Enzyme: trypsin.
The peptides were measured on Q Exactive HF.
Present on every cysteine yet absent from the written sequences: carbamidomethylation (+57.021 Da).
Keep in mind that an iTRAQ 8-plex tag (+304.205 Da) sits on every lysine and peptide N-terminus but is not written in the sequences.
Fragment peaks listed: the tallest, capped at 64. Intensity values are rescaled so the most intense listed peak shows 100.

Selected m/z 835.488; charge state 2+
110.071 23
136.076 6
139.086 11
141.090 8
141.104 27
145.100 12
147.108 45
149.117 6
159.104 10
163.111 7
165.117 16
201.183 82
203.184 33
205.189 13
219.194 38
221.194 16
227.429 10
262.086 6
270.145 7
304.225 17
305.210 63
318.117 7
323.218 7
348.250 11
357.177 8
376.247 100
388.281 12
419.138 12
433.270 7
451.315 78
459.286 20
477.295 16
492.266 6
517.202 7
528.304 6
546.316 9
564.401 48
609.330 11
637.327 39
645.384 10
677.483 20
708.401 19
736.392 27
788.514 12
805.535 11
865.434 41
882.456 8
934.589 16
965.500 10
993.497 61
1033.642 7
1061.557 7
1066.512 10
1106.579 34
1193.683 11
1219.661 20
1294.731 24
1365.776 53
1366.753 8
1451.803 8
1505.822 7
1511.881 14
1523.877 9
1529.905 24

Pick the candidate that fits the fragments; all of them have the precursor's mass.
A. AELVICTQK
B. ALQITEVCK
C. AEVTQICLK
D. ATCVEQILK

(D)

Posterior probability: 0.99
Peak assignments: 376.247 [b1] | 451.315 [y1] | 305.210 [cleaved tag] | 993.497 [b6] | 564.401 [y2] | 865.434 [b5] | 637.327 [b3] | 1106.579 [b7] | 736.392 [b4] | 1294.731 [y8] | 1219.661 [b8] | 677.483 [y3] | 459.286 [b2-H2O] | 708.401 [a4] | 477.295 [b2] | 934.589 [y5] | 788.514 [y4-NH3] | 609.330 [a3] | 805.535 [y4] | 348.250 [a1] | 1193.683 [y7] | 965.500 [a6] | 357.177 [internal VEQ] | 1033.642 [y6] | 517.202 [internal CVEQ] | 262.086 [internal TC]